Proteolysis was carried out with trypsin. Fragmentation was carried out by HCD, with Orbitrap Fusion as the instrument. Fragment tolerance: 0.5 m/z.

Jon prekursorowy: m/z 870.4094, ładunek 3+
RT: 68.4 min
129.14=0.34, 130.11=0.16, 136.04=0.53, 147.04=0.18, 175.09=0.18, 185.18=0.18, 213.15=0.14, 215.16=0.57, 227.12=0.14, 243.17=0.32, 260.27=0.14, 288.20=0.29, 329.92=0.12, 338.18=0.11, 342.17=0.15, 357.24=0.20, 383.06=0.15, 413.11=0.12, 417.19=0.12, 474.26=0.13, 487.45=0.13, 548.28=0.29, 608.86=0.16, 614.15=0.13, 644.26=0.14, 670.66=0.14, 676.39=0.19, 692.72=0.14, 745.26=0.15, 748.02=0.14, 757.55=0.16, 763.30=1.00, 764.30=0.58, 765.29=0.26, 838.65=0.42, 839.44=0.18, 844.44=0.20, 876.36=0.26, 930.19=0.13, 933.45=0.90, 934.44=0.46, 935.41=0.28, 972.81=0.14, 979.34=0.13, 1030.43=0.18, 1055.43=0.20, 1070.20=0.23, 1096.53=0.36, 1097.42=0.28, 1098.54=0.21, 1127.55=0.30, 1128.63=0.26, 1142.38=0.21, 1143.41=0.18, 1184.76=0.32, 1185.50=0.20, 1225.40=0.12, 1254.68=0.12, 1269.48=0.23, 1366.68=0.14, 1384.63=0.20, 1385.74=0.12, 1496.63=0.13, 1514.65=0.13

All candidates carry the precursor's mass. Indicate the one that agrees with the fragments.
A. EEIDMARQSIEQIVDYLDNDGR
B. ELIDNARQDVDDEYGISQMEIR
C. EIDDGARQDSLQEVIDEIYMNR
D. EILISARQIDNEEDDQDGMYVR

The answer is ELIDNARQDVDDEYGISQMEIR, option B.

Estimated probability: 0.99
Annotated peaks: 763.30 (y6); 933.45 (y8); 764.30 (y6 isotope); 215.16 (a2); 136.04 (imm(Y)); 934.44 (y8 isotope); 838.65 (b14(2+)); 1096.53 (y9); 243.17 (b2); 1127.55 (y19(2+)); 288.20 (y2); 548.28 (y4); 1097.42 (y9 isotope); 876.36 (y7); 1269.48 (b11); 1070.20 (y18(2+)); 1055.43 (b9); 1384.63 (b12); 676.39 (y5); 175.09 (y1); 757.55 (b13(2+)); 692.72 (b12(2+)); 670.66 (y11(2+)); 1496.63 (b13-17); 417.19 (y3); 1385.74 (b12 isotope); 338.18 (b3-18)